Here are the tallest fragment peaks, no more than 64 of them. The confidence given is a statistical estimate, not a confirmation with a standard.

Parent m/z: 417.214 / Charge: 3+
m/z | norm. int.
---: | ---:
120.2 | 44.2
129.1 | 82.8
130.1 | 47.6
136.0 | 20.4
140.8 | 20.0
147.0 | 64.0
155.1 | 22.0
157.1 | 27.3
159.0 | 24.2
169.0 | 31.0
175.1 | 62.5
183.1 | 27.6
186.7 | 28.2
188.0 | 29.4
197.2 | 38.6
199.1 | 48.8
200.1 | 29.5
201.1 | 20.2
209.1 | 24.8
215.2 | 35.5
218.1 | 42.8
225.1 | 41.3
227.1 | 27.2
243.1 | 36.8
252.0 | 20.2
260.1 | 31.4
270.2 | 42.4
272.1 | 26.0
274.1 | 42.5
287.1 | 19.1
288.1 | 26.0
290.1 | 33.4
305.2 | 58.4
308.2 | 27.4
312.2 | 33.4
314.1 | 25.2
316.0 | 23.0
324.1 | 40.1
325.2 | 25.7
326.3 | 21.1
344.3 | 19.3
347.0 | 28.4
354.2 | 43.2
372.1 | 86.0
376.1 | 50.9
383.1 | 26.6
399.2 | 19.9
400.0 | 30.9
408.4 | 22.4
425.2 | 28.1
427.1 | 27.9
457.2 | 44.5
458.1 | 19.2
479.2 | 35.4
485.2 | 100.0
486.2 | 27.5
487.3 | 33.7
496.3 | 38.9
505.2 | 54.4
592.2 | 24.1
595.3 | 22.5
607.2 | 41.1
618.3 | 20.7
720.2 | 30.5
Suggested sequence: HSM(+15.99)LFIEASAK [secure, 99%]
PTMs: oxidation on M3
Formula: C55H88N14O17S
Theoretical neutral mass: 1248.6173 Da
Protein match: Ras-related protein Rab-18 (Rab18, P35293)
Species: Mus musculus
Stretches of unproven order: H1-S2
Peak assignments: 147.0 y1, 186.7 b3++, 218.1 y2, 225.1 b2, 243.1 b4++, 287.1 y3-H2O, 288.1 y3-NH3, 305.2 y3, 372.1 b3, 376.1 y4, 383.1 y7++, 485.2 b4, 486.2 b4 isotope, 505.2 y5, 618.3 y6

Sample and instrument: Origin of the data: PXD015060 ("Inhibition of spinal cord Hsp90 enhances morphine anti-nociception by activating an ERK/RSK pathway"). organism=Mus musculus. Mass spectrometer: Orbitrap Fusion Lumos. Fragment m/z values are accurate only to about 0.5.